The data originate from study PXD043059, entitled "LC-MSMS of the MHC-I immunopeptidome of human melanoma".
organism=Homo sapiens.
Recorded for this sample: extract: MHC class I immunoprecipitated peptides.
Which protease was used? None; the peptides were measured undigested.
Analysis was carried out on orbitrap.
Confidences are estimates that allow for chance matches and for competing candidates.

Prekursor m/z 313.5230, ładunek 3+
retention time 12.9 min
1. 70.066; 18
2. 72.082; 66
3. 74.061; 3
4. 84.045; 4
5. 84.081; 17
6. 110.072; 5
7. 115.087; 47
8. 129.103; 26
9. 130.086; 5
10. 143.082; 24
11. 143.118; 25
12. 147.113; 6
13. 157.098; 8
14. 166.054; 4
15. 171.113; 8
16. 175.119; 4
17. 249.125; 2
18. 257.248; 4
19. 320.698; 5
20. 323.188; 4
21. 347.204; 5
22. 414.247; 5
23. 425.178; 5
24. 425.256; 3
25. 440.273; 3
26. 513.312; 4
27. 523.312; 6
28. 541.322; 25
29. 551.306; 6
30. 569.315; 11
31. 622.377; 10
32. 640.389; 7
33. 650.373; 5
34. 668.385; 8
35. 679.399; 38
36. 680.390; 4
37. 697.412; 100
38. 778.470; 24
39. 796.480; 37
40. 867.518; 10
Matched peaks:
mz,ion
72.08,imm V
74.06,y1++
84.08,imm K-NH3
110.07,imm H
115.09,a2
129.10,y1-H2O
130.09,y1-NH3
143.08,b2
143.12,internal-AV-CO
147.11,y1
157.10,internal-VG
171.11,internal-AV
320.70,y5++
414.25,internal-GVTR
425.26,y8-H2O++
440.27,y3
523.31,y4-H2O
541.32,y4
622.38,y5-H2O
640.39,y5
679.40,y6-H2O
680.39,y6-NH3
697.41,y6
778.47,y7-H2O
796.48,y7
867.52,y8
Peptide: AAVGVTRHK
P(correct): 0.99
Modifications: none
Molecular formula: C40H71N15O11
Theoretical neutral mass: 937.5457 Da
Intensity explained: 86%
Backbone bonds with an ion: 7 of 8
Source protein: Plexin-C1 (PLXNC1, O60486)
Precursor neutral mass: 937.547 Da
Order not shown by the fragments: R7-H8